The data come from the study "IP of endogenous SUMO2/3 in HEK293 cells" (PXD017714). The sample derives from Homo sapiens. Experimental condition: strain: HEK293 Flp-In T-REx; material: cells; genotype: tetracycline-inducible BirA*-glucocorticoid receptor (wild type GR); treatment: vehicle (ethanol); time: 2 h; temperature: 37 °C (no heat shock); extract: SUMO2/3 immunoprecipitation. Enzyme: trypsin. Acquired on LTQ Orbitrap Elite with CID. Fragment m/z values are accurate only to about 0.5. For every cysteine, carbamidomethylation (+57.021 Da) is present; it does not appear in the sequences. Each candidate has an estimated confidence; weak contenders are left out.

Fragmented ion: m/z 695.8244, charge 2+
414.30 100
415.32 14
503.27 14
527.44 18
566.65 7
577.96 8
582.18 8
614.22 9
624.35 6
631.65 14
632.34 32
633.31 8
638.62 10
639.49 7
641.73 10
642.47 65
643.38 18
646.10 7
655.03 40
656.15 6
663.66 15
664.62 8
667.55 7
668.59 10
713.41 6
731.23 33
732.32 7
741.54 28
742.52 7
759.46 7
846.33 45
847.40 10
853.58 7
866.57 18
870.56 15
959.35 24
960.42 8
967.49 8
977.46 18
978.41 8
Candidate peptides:
  EEDM[Oxidation]EVDIPAVK, probability 99%
Formula: C58H95N13O24S
Calculated monoisotopic mass: 1389.6334 Da
Intensity explained: 71%
Backbone bonds with an ion: 6 of 11
Source protein: DNA-directed RNA polymerase III subunit RPC4 (POLR3D, P05423)
Residues: 207-218
Protein's organism: Homo sapiens
Observed mass: 1389.634 Da
Residues the ladder does not order: E2-M4, P9-K12
Peak assignments: 414.30 y(4), 415.32 y(4) isotope, 503.27 b(4)-H2O, 527.44 y(5), 624.35 y(6)-H2O, 631.65 y(11)²⁺, 632.34 b(5)-H2O, 633.31 b(5)-H2O isotope, 642.47 y(6), 643.38 y(6) isotope, 731.23 b(6)-H2O, 741.54 y(7), 742.52 y(7) isotope, 846.33 b(7)-H2O, 847.40 b(7)-H2O isotope, 853.58 y(8)-NH3, 870.56 y(8), 959.35 b(8)-H2O, 960.42 b(8)-H2O isotope, 977.46 b(8), 978.41 b(8) isotope